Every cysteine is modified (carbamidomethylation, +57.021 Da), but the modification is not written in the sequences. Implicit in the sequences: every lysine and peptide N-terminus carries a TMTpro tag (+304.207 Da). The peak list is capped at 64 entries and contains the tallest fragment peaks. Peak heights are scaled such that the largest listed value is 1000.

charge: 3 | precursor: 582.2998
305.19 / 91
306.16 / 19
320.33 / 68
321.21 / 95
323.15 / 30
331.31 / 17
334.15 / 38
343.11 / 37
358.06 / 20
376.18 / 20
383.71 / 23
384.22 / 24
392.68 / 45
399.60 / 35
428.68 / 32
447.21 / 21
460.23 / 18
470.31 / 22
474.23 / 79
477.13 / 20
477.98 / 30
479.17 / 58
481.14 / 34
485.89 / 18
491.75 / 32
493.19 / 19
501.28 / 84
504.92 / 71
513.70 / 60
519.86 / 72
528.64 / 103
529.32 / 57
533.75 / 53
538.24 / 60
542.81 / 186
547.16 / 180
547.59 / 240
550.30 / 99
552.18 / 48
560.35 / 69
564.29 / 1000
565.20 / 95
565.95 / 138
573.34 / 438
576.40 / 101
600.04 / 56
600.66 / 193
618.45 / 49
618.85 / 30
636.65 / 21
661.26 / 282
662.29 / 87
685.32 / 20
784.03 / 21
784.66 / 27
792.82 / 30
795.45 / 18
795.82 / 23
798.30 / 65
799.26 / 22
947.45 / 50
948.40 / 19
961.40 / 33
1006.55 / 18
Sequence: AAHTVYHPAGTCR
Estimated probability: 0.99
Modifications: only the fixed ones; Molecular formula: C69[13C]7H118N22[15N]2O21S; Calculated mass: 1743.8800 Da; Error: -1.4 ppm; Bonds covered: 7 of 12; Protein: Choline dehydrogenase (KY5_4921, A0A291QE08); Residues: 440-452; Species: Streptomyces formicae; Precursor neutral mass: 1743.878 Da
Fragment assignments: y8+++ at 321.21 | b1 at 376.18 | y7++ at 399.60 | b2 at 447.21 | b6++ at 474.23 | y8++ at 481.14 | y4 at 493.19 | b7++ at 542.81 | y5-NH3 at 547.16 | y5 at 564.29 | y5 isotope at 565.20 | precursor-H2O+++ at 576.40 | y6 at 661.26 | y6 isotope at 662.29 | y7 at 798.30 | y7 isotope at 799.26 | b6 at 947.45 | b6 isotope at 948.40 | y8 at 961.40

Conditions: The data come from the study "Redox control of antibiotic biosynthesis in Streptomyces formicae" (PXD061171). The sample under study is from Streptomyces formicae. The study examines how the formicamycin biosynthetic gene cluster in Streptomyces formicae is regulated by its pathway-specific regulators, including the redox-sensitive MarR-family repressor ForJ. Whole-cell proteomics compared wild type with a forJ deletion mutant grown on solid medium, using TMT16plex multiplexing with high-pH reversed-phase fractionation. Sample details: material: whole-cell biomass; medium: SFM agar; time: 5 days growth. The digestion used trypsin. How were the spectra acquired? On Orbitrap Eclipse, using CID. Expect fragment mass errors of up to 0.5 m/z.